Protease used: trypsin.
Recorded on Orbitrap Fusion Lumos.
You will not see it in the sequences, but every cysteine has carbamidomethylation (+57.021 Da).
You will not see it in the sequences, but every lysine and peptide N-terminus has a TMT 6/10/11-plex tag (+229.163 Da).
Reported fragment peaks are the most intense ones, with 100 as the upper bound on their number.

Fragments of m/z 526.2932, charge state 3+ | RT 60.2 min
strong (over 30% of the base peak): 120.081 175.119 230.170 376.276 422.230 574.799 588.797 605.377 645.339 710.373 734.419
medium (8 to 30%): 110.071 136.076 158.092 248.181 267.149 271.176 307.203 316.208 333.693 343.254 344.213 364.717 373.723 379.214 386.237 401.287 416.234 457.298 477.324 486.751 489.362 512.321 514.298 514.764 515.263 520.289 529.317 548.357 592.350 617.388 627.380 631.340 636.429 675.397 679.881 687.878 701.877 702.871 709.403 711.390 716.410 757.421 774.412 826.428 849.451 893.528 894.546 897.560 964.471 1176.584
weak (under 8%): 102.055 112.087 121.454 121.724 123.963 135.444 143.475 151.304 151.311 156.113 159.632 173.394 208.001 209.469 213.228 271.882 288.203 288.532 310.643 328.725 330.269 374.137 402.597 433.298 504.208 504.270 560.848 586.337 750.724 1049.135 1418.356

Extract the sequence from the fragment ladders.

A neutral mass of 1575.858 Da follows from the precursor at m/z 526.2932 with charge 3+.

y-ion series, C-terminus onward, starting at 19.018 (water plus a proton):
y1 175.119: +156.101 = R
y2 288.203: +113.084 = L/I
y3 401.287: +113.084 = L/I
y4 548.357: +147.070 = F
y5 605.377: +57.020 = G
y6 734.419: +129.042 = E
y7 849.451: +115.032 = D
y8 964.471: +115.020 = D
The last y ion falls 612.39 short of MH+, which corresponds to unidentified residues

b series, read from the N-terminus, starting from a proton (1.007):
b1 344.213: +343.206 = N with the terminal +229.16
b2 457.298: +113.085 = L/I
b? 1176.584: +719.286 = unidentified residues
Gap from the last b ion to MH+ - H2O: 382.27 = unidentified residues

b 457.298 plus y 964.471 differs from the neutral mass plus two protons by 156.10 = R

Spectrum assigned to NIRDDEGFIIR (calc. 1575.857 Da). The mass differences alone cannot distinguish L from I.

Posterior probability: 99%
Assigned peaks:
175.119	y1
288.203	y2
401.287	y3
548.357	y4
605.377	y5
734.419	y6
849.451	y7
964.471	y8
344.213	b1
457.298	b2
307.203	b3++
364.717	b4++
422.230	b5++
486.751	b6++
515.263	b7++
1176.584	b8
588.797	b8++
645.339	b9++
701.877	b10++
158.092	y1-NH3
271.176	y2-NH3
716.410	y6-H2O
826.428	b5-NH3
520.289	precursor-H2O+++
102.055	immonium E
112.087	immonium R-NH3
120.081	immonium F
230.170	intact tag